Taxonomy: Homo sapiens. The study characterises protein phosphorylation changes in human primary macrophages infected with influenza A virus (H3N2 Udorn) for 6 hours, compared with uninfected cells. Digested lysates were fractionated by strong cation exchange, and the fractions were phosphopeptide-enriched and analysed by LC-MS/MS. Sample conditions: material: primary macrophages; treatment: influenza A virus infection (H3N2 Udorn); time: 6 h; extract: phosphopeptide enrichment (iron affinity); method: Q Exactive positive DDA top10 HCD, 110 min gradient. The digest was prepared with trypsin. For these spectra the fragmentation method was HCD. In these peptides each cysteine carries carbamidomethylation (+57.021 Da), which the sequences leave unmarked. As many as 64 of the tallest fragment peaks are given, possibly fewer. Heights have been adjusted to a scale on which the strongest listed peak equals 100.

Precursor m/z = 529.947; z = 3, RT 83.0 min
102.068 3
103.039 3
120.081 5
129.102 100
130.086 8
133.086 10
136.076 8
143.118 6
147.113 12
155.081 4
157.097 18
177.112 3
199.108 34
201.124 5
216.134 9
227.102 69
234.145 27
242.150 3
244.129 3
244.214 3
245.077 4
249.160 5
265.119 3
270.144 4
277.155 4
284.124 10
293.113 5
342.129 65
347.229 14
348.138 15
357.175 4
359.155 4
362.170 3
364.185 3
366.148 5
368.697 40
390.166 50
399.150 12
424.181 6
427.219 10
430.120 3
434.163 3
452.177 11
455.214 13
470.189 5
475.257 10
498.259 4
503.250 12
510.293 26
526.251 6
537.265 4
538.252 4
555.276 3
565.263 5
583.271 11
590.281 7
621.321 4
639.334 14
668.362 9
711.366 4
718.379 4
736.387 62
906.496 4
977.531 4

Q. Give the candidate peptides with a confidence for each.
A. GVPEDLAGLPEYLSK
Conf.: 99%

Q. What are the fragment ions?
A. 147.113 is y1+ +K; 234.145 is y2+ +S; 347.229 is y3+ +L; 510.293 is y4+ +Y; 639.334 is y5+ +E; 736.387 is y6+ +P; 368.697 is y6++; 906.496 is y8+ +GL; 977.531 is y9+ +A; 157.097 is b2+ +GV; 130.086 is y1-NH3+; 216.134 is y2-H2O+; 621.321 is y5-H2O+; 718.379 is y6-H2O+; 129.102 is a2+; 199.108 is internal-PE-CO; 201.124 is internal-LS; 227.102 is internal-PE; 242.150 is internal-LAG; 245.077 is internal-ED; 249.160 is internal-YL-CO; 265.119 is internal-EY-CO; 277.155 is internal-YL; 293.113 is internal-EY; 342.129 is internal-PED; 357.175 is internal-DLAG; 364.185 is internal-YLS; 390.166 is internal-PEY; 455.214 is internal-PEDL; 503.250 is internal-LPEY; 526.251 is internal-PEDLA; 583.271 is internal-PEDLAG; 590.281 is internal-PEYLS; 136.076 is imm Y

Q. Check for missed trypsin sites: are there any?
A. Zero.

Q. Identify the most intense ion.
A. Peak at m/z 129.102, assigned a2+: the first 2 residues (GV), charge 1+, minus CO.

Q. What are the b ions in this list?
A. b2.